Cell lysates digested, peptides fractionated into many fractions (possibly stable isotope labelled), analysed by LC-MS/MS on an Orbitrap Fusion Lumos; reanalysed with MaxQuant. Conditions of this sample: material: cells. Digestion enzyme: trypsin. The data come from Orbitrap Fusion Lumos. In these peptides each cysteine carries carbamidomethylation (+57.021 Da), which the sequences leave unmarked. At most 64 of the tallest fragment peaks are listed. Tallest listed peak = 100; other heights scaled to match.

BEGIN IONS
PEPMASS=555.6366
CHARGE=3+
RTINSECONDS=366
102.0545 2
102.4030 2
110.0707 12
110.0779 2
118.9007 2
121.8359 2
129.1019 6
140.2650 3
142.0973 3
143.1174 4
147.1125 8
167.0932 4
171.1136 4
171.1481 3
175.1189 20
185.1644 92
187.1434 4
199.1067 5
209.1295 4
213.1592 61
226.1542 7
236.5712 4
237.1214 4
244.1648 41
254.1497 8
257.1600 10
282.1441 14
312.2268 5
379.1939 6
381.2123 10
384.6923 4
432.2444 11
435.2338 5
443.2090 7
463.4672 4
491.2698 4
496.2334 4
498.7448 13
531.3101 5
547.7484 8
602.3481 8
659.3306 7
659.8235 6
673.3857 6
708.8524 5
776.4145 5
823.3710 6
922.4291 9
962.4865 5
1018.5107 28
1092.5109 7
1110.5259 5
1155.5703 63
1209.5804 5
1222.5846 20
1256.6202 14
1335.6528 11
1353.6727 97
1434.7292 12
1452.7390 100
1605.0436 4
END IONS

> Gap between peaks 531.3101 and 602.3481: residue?
Taking the difference yields 71.0380, in agreement with alanine (A), residue mass 71.0371.

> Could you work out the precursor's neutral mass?
The expression (m/z − 1.00728) × 3 evaluates to 1663.888 Da.

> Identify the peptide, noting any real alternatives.
LVVPTHGNSSAAVSTPK
Confidence in the match: 99%

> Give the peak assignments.
* 147.1125 = y1 +K
* 244.1648 = y2 +P
* 432.2444 = y4 +ST
* 531.3101 = y5 +V
* 602.3481 = y6 +A
* 673.3857 = y7 +A
* 1018.5107 = y11
* 1155.5703 = y12 +H
* 1256.6202 = y13 +T
* 1353.6727 = y14 +P
* 1452.7390 = y15 +V
* 776.4145 = y16 2+ +V
* 213.1592 = b2 +LV
* 312.2268 = b3 +V
* 129.1019 = y1-H2O
* 226.1542 = y2-H2O
* 1335.6528 = y14-H2O
* 1434.7292 = y15-H2O
* 185.1644 = a2
* 143.1174 = int. AV-CO
* 171.1136 = int. AV
* 199.1067 = int. PT
* 435.2338 = int. VPTH
* 110.0707 = imm(H)

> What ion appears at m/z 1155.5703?
The identity of the m/z 1155.5703 peak is y12: the last 12 residues (HGNSSAAVSTPK), charge 1+.

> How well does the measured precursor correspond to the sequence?
Theoretical m/z = 555.6371, thus error = -0.8 ppm.